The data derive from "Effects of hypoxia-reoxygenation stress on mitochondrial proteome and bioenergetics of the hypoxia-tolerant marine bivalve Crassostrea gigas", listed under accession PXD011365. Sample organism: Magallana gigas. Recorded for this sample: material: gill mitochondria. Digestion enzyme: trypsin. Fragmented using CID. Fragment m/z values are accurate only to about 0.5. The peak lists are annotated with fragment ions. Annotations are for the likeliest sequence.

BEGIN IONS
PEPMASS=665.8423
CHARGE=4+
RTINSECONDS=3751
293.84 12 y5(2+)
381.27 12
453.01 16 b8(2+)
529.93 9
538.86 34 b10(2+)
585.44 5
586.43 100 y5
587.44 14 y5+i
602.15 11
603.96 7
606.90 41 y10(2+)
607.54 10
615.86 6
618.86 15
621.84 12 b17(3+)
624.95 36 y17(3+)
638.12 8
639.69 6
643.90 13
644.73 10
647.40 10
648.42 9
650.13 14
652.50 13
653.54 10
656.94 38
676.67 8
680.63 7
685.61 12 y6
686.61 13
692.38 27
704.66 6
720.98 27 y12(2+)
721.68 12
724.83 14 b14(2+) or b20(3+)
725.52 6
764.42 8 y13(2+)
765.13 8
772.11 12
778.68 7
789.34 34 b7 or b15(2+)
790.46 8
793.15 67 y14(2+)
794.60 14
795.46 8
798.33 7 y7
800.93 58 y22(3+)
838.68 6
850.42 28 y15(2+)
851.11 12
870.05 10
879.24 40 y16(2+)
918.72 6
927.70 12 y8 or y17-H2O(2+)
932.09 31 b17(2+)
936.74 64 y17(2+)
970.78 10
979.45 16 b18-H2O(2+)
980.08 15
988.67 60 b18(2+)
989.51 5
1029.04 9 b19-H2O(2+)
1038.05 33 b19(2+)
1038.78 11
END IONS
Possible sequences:
  FLKDGDIDGDGSLDERELVPTLQK (confidence 99%)
Modified residues: none
Elemental formula: C115H186N30O42
Calculated mass: 2659.3341 Da
Precursor error: +2.3 ppm
Share of listed intensity explained: 65%
Cleavages seen: 11 of 23
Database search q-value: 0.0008
Neutral mass: 2659.340 Da